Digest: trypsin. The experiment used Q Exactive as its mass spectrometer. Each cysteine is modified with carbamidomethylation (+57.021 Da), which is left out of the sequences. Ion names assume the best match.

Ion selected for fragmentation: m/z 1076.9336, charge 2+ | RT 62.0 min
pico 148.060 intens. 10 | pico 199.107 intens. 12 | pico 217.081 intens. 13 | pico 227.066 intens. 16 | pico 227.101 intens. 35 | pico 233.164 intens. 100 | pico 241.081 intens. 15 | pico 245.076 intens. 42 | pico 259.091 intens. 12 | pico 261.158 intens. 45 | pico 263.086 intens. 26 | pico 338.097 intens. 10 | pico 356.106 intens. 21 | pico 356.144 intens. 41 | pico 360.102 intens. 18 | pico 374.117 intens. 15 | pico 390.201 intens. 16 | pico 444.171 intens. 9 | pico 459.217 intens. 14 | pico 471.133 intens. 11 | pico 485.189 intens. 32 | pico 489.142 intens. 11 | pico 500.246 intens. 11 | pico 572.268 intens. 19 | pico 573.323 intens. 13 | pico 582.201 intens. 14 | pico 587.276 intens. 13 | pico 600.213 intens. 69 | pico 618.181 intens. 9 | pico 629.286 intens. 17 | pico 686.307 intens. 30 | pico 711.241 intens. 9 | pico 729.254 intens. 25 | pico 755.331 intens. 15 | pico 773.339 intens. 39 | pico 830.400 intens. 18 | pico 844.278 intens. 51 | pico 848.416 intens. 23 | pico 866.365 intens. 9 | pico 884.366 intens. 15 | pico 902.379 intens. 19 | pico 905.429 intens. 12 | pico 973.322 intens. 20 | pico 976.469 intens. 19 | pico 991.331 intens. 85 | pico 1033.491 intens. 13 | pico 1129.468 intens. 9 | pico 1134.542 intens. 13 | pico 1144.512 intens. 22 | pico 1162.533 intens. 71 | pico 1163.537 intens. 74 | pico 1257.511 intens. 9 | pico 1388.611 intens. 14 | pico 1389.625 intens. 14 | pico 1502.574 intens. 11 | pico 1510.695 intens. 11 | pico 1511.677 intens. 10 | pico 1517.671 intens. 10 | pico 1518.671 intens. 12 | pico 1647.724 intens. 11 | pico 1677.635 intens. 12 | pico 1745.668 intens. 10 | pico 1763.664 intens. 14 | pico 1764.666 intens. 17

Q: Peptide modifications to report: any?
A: Nope.

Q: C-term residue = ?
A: Glutamate, i.e. E.

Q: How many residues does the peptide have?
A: It has 20 residues.

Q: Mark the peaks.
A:
y1 +E 148.060
y2 +D 263.086
y8 991.331
y17 1763.664
b2 +FL 261.158
b3 +E 390.201
b8 848.416
b9 +G 905.429
b10 +A 976.469
b11 +G 1033.491
b12 +E 1162.533
b15 +PEE 1517.671
y2-H2O 245.076
y3-H2O 374.117
y4-H2O 489.142
y5-H2O 618.181
y8-H2O 973.322
y17-H2O 1745.668
b4-H2O 459.217
b8-H2O 830.400
b12-H2O 1144.512
b14-NH3^2 686.307
a2 233.164
a12 1134.542
int EP-CO 199.107
int ES 217.081
int EP 227.101
int EE-H2O 241.081
int EE 259.091
int EPE 356.144
int DED 360.102
int PEEED 600.213
int PEEEDE 729.254
b12 13C 1163.537
b15 13C 1518.671
y17 13C 1764.666

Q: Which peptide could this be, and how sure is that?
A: FLESGGKEGAGEPEEEDEDE, very strong, 99%

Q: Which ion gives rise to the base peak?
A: Ion a2 is the peak at m/z 233.164: the first 2 residues (FL), charge 1+, minus CO.

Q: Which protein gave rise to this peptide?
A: Protein disulfide-isomerase (MEDL_49254, A0A8S3TYR7), residues 464 to 483.

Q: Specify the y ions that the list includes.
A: y1, y2, y8 and y17.